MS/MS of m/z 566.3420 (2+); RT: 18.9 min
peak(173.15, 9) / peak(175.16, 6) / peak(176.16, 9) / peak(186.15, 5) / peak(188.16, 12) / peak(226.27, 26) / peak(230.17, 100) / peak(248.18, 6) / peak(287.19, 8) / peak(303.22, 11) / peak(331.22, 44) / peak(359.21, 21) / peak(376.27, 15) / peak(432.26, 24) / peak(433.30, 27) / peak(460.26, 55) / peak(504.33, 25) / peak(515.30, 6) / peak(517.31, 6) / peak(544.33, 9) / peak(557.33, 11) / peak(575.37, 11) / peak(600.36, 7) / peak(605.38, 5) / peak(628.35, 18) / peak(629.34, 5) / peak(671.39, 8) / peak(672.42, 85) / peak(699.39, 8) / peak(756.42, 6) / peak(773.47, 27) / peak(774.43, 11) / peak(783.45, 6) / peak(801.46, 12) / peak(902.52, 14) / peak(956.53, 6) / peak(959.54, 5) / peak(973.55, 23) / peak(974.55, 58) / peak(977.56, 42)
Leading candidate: (+229.16)-TEPAAGK(+229.16) (confidence 99%)
Modifications: a TMT 6/10/11-plex tag on the N-terminus and a TMT 6/10/11-plex tag on K7; Theoretical neutral mass: 1130.6701 Da; Error: -0.6 ppm; Matched intensity: 58%; Protein's organism: Homo sapiens; Stretches of unproven order: none
Interpreted peaks:
* 376.27 = y1
* 433.30 = y2
* 504.33 = y3
* 575.37 = y4
* 672.42 = y5
* 801.46 = y6
* 331.22 = b1
* 460.26 = b2
* 628.35 = b4
* 699.39 = b5
* 783.45 = y6-18
* 303.22 = a1
* 432.26 = a2
* 600.36 = a4
* 671.39 = a5
* 230.17 = intact tag

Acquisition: Sample origin: Homo sapiens. Conditions of this sample: strain: SaOS-2; material: osteosarcoma cells; tmt mix: MST4 overexpression and empty vector control, three replicates each. Enzyme used for proteolysis: trypsin. MS instrument: Orbitrap Fusion | fragmentation: HCD.